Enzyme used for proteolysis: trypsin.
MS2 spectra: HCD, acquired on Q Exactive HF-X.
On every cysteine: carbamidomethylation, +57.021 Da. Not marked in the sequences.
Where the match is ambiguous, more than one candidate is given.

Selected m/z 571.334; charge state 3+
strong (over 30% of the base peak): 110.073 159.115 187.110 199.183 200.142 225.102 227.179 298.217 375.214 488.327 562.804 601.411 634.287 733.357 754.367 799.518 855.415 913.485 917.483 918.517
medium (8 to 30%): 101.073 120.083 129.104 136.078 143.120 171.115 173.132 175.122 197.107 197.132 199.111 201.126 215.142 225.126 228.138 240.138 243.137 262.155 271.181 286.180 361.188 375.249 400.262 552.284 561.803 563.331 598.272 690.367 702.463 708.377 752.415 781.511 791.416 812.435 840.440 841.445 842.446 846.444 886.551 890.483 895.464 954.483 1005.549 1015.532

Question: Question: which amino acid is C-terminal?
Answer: Arginine, symbol R.

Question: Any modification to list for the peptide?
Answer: Negative.

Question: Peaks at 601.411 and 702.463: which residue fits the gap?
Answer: Observed difference: 101.052. Matching residue: threonine (T). Residue mass: 101.048.

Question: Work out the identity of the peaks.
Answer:
m/z 175.122: y1
m/z 262.155: y2
m/z 488.327: y4
m/z 601.411: y5
m/z 702.463: y6
m/z 799.518: y7
m/z 400.262: y7 2+
m/z 886.551: y8
m/z 243.137: b2
m/z 913.485: b8
m/z 781.511: y7-H2O
m/z 225.126: b2-H2O
m/z 895.464: b8-H2O
m/z 215.142: a2
m/z 101.073: imm(Q)

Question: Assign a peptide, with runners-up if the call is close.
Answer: ELEKPTQSPTLILSR
Certainty: almost certain

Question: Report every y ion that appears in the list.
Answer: y1, y2, y4, y5, y6, y7 and y8.

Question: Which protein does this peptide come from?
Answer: Bacteriocin immunity protein (CNY62_01410, A0A291BVE8, Brochothrix thermosphacta), residues 53 to 67; number of other genes with the same peptide: 1.